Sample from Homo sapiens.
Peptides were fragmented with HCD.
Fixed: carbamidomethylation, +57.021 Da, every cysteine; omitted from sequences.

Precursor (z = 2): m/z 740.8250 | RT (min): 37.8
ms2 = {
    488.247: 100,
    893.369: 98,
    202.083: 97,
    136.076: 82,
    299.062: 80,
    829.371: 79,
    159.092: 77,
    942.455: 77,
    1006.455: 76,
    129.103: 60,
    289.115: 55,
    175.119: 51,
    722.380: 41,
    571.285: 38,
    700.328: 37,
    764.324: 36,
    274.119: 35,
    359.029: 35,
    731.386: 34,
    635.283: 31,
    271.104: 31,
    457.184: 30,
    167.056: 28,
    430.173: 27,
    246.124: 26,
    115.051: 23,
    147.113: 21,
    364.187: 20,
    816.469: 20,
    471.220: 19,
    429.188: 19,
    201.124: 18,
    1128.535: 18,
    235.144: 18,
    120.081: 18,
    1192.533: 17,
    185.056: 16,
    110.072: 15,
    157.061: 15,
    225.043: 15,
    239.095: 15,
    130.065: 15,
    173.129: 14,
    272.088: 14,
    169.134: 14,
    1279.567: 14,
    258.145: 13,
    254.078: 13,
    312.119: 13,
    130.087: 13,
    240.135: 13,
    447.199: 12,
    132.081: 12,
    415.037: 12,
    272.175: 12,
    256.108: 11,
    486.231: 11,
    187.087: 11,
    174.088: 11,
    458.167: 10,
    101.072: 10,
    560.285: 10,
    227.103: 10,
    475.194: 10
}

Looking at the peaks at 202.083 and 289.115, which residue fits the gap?
Delta = 87.032; match: serine (S) (residue mass 87.032).

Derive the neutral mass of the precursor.
1479.635 Da = 2 × (m/z − 1.00728).

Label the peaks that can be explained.
y1 +R	175.119
y4 +PSE	488.247
y5 +M(ox)	635.283
y6 +E	764.324
y7 +E	893.369
y8 +I	1006.455
y9 +W	1192.533
y10 +S	1279.567
b2 +SN	202.083
b3 +S	289.115
b4 +W	475.194
y4-NH3	471.220
y5-CH4SO	571.285
y6-CH4SO	700.328
y7-CH4SO	829.371
y8-CH4SO	942.455
y9-CH4SO	1128.535
b2-NH3	185.056
b3-H2O	271.104
b3-NH3	272.088
b4-H2O	457.184
b4-NH3	458.167
a2	174.088
a4	447.199
int SW-CO	246.124
int SW-H2O	256.108
int SW	274.119
Imm-W	159.092

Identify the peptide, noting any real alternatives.
SNSWIEEM(ox)PSER
Posterior probability: 99%
Other contenders: n/a

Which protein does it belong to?
Complement C4-A (C4A, P0C0L4), residues 1705 to 1716 (not unique: other genes encoding it, 1).

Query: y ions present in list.
y1, y4, y5, y6, y7, y8, y9 and y10.

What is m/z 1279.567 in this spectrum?
Assignment for m/z 1279.567: y10, i.e. the last 10 residues (SWIEEMPSER), charge 1+.

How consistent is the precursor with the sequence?
By calculation the m/z is 740.8223, which means an error of +3.7 ppm.